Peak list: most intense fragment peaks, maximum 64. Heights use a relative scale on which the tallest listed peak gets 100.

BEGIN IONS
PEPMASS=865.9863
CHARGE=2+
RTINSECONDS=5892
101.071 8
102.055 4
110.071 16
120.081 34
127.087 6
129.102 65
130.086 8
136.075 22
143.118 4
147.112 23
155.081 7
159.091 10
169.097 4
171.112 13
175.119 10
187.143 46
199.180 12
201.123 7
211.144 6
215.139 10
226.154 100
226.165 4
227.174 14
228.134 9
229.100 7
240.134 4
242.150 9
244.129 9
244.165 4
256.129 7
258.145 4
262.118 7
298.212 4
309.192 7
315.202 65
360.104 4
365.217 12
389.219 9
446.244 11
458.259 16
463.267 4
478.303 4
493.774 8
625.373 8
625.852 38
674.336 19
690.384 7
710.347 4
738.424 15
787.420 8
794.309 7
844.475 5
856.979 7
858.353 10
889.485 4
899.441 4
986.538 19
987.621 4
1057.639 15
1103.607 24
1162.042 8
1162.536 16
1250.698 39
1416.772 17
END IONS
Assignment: GPTPKPPGVILPMMPAK (very strong)
Modifications: none
Chemical formula: C80H135N19O19S2
Monoisotopic mass: 1729.9623 Da
Error: -2.5 ppm
Bond coverage: 8 of 16
Source protein: SH3 and PX domain-containing protein 2B (SH3PXD2B, A1X283)
Location: 551-567
Organism: Homo sapiens
Neutral mass: 1729.958 Da
Order not fixed by the main ion series: G1-P2, P4-K5, P6-I10, P12-M13, P15-A16
Ions assigned:
mz,ion
315.20,y3
129.10,y1-H2O
1250.70,y12
625.85,y12++
147.11,y1
674.34,y6
1416.77,b14
738.42,y14++
1057.64,b11
446.24,y4
228.13,a3
787.42,y7
130.09,y1-NH3
201.12,y2-NH3
155.08,b2
256.13,b3
856.98,parent-H2O++
127.09,a2
463.27,b5-H2O

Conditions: Sample source (organism): Homo sapiens. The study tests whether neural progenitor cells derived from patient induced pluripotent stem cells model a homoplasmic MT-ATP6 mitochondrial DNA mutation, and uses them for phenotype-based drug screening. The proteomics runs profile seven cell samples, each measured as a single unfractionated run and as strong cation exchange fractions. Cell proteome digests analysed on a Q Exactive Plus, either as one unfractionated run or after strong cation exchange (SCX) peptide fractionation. Conditions of this sample: method: strong cation exchange fractionation; extract: strong cation exchange peptide fraction; fraction: SCX fraction X. Enzyme: trypsin. Peptides were fragmented with HCD.